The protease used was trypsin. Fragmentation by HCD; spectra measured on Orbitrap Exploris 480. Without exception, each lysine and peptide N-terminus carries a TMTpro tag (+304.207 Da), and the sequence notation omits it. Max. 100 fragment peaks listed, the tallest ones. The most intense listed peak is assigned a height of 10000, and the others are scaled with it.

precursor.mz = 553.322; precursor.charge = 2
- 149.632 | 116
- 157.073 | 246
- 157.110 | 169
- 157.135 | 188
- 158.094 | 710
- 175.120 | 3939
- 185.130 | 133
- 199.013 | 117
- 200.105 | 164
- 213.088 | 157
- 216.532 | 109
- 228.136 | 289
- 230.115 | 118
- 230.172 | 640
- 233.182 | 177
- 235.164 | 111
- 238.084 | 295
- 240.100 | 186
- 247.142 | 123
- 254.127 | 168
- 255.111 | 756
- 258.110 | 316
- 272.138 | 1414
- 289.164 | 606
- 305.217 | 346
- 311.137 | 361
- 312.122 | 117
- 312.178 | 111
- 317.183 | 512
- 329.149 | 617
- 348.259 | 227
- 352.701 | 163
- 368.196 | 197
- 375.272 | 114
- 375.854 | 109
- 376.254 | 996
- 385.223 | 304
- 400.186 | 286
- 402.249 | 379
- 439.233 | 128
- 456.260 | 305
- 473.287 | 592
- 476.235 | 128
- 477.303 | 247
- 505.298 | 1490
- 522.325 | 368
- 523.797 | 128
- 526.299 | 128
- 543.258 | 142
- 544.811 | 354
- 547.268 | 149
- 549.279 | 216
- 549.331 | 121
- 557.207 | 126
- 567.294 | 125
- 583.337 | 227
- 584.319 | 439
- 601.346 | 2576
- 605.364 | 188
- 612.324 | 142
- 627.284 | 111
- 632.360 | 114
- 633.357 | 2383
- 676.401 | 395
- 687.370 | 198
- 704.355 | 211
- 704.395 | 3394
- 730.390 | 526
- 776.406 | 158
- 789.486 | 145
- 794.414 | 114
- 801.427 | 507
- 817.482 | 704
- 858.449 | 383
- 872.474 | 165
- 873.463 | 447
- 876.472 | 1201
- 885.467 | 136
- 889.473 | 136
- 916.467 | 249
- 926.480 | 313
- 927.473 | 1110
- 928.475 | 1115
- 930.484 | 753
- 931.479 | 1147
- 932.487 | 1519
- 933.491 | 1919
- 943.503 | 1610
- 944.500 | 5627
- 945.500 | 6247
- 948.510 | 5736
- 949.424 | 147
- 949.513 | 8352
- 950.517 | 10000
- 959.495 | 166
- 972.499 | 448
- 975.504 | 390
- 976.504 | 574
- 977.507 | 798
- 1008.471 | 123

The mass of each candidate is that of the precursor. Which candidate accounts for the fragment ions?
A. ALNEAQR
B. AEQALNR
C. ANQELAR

B.

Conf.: near certain, 99%
Peaks accounted for:
| m/z | ion |
|---|---|
| 157.110 | y1-H2O |
| 158.094 | y1-NH3 |
| 175.120 | y1 |
| 272.138 | y2-NH3 |
| 289.164 | y2 |
| 305.217 | tag ion |
| 311.137 | int EQA-H2O |
| 329.149 | int EQA |
| 348.259 | a1 |
| 376.254 | b1 |
| 385.223 | y3-NH3 |
| 402.249 | y3 |
| 456.260 | y4-NH3 |
| 473.287 | y4 |
| 477.303 | a2 |
| 505.298 | b2 |
| 544.811 | prec-NH3 2+ |
| 584.319 | y5-NH3 |
| 601.346 | y5 |
| 605.364 | a3 |
| 633.357 | b3 |
| 676.401 | a4 |
| 687.370 | b4-NH3 |
| 704.395 | b4 |
| 730.390 | y6 |
| 789.486 | a5 |
| 817.482 | b5 |